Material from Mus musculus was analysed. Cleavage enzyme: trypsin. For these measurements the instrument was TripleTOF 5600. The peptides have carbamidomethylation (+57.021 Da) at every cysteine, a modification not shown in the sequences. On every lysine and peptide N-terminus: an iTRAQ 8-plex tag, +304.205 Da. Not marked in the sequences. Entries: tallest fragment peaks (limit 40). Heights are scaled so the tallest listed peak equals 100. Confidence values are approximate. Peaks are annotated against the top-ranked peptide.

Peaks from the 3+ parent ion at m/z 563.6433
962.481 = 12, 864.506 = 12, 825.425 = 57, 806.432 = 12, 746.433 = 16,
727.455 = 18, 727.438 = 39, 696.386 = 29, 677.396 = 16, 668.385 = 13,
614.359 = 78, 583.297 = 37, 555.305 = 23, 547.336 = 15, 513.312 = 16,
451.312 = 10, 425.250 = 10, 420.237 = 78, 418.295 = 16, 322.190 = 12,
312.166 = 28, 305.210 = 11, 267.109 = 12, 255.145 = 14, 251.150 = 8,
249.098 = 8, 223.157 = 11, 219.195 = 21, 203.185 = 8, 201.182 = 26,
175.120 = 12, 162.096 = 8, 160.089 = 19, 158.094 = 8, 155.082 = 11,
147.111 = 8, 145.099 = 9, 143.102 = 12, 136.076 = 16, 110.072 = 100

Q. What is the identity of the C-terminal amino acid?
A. Residue: arginine (R).

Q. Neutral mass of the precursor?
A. Mass (neutral) 1687.908 Da, computed as (m/z − 1.00728) × 3.

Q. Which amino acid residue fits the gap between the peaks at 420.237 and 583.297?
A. Spacing 163.060 -> tyrosine (Y), residue mass 163.063.

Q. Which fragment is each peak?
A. 175.120 -> y1 +R | 513.312 -> y5 | 614.359 -> y6 +T | 727.438 -> y7 +I | 864.506 -> y8 +H | 420.237 -> b1 +D | 583.297 -> b2 +Y | 696.386 -> b3 +L | 825.425 -> b4 +E | 962.481 -> b5 +H | 158.094 -> y1-NH3 | 255.145 -> y2-NH3 | 312.166 -> y3-NH3 | 425.250 -> y4-NH3 | 555.305 -> a2 | 668.385 -> a3 | 155.082 -> int. GP | 249.098 -> int. EH-H2O | 251.150 -> int. HI | 267.109 -> int. EH | 110.072 -> imm(H) | 136.076 -> imm(Y) | 305.210 -> intact tag

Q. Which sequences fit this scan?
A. DYLEHITAIGPR - high

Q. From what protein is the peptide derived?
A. Endoplasmic reticulum metallopeptidase 1 (Ermp1, Q3UVK0), residues 108 to 119.